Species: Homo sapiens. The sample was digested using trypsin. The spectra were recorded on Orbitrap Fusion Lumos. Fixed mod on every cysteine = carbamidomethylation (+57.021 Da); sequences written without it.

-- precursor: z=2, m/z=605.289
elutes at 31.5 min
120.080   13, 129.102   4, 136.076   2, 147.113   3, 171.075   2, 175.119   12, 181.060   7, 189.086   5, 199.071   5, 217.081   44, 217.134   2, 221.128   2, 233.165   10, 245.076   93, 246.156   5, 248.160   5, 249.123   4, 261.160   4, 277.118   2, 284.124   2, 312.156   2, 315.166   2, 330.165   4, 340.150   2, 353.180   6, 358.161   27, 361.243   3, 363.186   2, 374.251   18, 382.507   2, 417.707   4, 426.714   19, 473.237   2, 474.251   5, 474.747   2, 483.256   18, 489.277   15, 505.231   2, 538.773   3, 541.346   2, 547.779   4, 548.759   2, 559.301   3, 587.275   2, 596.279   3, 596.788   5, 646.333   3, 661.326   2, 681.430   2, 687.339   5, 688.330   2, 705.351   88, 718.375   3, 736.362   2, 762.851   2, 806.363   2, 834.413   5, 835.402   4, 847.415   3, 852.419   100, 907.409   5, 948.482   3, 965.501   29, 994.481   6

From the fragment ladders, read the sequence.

The neutral mass of the precursor (m/z 605.289, 2+) is 1208.563 Da.

Reading the y ions from the C-terminus, with water plus a proton (19.018) as the start:
y1 175.119: +156.101 = R
y2 246.156: +71.037 = A
y3 374.251: +128.095 = K
y4 489.277: +115.026 = D
y6 705.351: +216.074 = a gap, perhaps D + T, or E + S
y7 852.419: +147.068 = F
y8 965.501: +113.082 = L/I
Spacing between the final y ion and MH+: 244.07 = a gap, perhaps D + E, or M(+15.99) + P

Series: b; read from: N-terminus; start: a proton (1.007):
b2 245.076: +244.069 = a gap, perhaps D + E, or M(+15.99) + P
b3 358.161: +113.085 = L/I
b4 505.231: +147.070 = F

Sequence with mass gaps: {244.069}LF{216.074}DKAR. Mass does not tell L from I, so L stands for either.

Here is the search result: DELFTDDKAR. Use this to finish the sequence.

DE weighs 244.070, for the gap of 244.069.
TD weighs 216.075, for the gap of 216.074.
Calculated mass 1208.567 Da; observed 1208.563 Da.

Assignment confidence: 99%
Annotation: y1+ = 175.12, y2+ = 246.16, y3+ = 374.25, y4+ = 489.28, y6+ = 705.35, y6++ = 353.18, y7+ = 852.42, y7++ = 426.71, y8+ = 965.50, y8++ = 483.26, y9++ = 547.78, b2+ = 245.08, b3+ = 358.16, b4+ = 505.23, y5-NH3+ = 587.28, y6-H2O+ = 687.34, y6-NH3+ = 688.33, y7-H2O+ = 834.41, y7-NH3+ = 835.40, y7-H2O++ = 417.71, y8-NH3+ = 948.48, y8-H2O++ = 474.25, y8-NH3++ = 474.75, y9-H2O++ = 538.77, b3-H2O+ = 340.15, a2+ = 217.08, a3+ = 330.17, p-H2O++ = 596.28, int(FT-CO) = 221.13, int(LF-CO) = 233.17, int(FT) = 249.12, int(LF) = 261.16, int(DKA) = 315.17, imm(F) = 120.08
Looks chimeric with: SEFEQNLSEK, 2+, precursor 605.78. Ions: y1+ = 147.11, y3+ = 363.19, y6+ = 718.38, y7+ = 847.42, y8+ = 994.48